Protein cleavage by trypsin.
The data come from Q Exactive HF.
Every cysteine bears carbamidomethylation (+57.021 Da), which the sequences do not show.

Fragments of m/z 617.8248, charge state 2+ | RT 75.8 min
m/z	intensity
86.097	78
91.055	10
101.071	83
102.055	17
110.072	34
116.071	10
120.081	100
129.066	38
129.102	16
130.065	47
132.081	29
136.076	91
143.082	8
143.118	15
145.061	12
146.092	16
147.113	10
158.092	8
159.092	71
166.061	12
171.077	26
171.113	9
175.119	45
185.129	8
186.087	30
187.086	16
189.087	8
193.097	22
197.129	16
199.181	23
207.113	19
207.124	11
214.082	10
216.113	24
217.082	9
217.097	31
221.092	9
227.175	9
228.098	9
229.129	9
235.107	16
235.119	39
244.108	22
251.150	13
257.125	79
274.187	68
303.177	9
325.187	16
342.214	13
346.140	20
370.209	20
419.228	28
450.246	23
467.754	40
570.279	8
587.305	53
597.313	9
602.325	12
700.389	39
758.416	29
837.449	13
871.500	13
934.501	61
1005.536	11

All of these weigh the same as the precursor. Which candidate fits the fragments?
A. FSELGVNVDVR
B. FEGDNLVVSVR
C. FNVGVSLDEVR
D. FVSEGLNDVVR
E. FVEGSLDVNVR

A
Counting the matched b and y ions gives 6 for A, 2 for B, 2 for C, 3 for D and 3 for E.

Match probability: 99%
Peaks accounted for: [(86.097, "immonium L/I"), (102.055, "immonium E"), (120.081, "immonium F"), (158.092, "y1-NH3"), (175.119, "y1"), (207.113, "a2"), (217.097, "b2-H2O"), (235.107, "b2"), (274.187, "y2"), (346.140, "b3-H2O"), (370.209, "GVNV internal"), (602.325, "y5"), (758.416, "y7"), (871.500, "y8")]